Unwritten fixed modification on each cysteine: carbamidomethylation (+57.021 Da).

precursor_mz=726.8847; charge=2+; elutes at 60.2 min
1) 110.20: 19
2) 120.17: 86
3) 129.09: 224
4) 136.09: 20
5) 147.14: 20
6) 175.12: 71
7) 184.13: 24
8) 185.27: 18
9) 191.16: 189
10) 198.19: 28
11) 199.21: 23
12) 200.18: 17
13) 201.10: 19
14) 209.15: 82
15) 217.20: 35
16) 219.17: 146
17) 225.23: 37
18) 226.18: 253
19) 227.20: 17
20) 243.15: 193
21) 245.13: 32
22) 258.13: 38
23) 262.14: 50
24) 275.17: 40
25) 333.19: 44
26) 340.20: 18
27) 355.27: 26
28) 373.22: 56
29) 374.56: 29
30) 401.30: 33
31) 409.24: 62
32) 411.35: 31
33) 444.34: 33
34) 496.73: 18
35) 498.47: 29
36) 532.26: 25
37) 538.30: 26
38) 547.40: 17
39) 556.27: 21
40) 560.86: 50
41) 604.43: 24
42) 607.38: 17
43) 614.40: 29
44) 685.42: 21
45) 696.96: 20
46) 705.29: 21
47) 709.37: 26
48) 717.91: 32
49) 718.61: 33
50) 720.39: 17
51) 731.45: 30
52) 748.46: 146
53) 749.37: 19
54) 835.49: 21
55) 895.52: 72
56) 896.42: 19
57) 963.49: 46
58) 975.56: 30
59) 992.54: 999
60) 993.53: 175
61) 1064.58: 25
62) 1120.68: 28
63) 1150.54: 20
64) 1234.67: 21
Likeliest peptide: AFNKPFPLEAYR [99%]
Modified residues: none
Taxon: Salmonella phage
Precursor neutral mass: 1451.755 Da
Order taken from the database: A1-F2, P7-L8, A10-Y11
Annotation:
- imm F, 120.17
- imm Y, 136.09
- y1, 175.12
- a2, 191.16
- b2-H2O, 201.10
- b2, 219.17
- b3, 333.19
- y3, 409.24
- b4-NH3, 444.34
- y4, 538.30
- y9^2+, 560.86
- b6, 705.29
- precursor-H2O^2+, 717.91
- y6-NH3, 731.45
- y6, 748.46
- y6 isotope, 749.37
- y7, 895.52
- y7 isotope, 896.42
- y8-NH3, 975.56
- y8, 992.54
- y8 isotope, 993.53
- y9, 1120.68
- y10, 1234.67

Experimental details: Taxon: Salmonella phage SPN3US. Sample details: material: cells; medium: M9CA medium with glucose. The enzyme used for digestion was trypsin. These spectra were measured on Orbitrap Fusion Lumos. MS2 resolution: low (0.5 m/z tolerance).